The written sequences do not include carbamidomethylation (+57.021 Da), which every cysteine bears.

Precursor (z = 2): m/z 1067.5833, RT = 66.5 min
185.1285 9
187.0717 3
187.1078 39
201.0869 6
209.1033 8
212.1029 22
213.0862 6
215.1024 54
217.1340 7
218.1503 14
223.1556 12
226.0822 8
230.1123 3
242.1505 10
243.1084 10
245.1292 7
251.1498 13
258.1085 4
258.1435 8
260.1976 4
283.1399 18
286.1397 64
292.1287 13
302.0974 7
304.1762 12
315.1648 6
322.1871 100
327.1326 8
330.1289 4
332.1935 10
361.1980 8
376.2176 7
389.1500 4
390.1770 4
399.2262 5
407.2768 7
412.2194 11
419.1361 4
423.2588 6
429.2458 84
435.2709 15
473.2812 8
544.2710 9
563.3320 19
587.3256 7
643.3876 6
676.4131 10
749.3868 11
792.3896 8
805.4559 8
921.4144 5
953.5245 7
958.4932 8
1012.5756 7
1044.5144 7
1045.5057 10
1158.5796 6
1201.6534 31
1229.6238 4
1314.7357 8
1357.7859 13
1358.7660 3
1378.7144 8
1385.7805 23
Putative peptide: YQIIIRDAIDIAPFETQK (confidence 90%)
Modifications: none
Molecular formula: C98H156N24O29
Calculated monoisotopic mass: 2133.1470 Da
Error: +2.4 ppm
Matched intensity: 13%
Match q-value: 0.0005
Observed mass: 2133.152 Da
Identified fragments: 258.1435: y2-NH3, 292.1287: b2, 376.2176: y3, 749.3868: y6, 1201.6534: b10, 1314.7357: b11, 1357.7859: a12, 1385.7805: b12

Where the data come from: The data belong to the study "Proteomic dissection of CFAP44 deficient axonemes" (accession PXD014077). Derived from Leishmania mexicana MHOM/GT/2001/U1103. Promastigotes extracted with 1% octylglucoside, then 1M NaCl; flagellar skeletons purified by sucrose gradient centrifugation; FASP tryptic digestion; LC-MS/MS on Q Exactive; label-free quantitation (SINQ). Sample details: strain: MHOM/GT/2001/U1103 Cas9 T7; material: flagellar skeletons (axonemes) of promastigotes; genotype: parental (Cas9 T7); extract: detergent- and salt-insoluble flagellar skeleton fraction. Proteins were digested with trypsin. MS/MS on Q Exactive, fragmentation by HCD.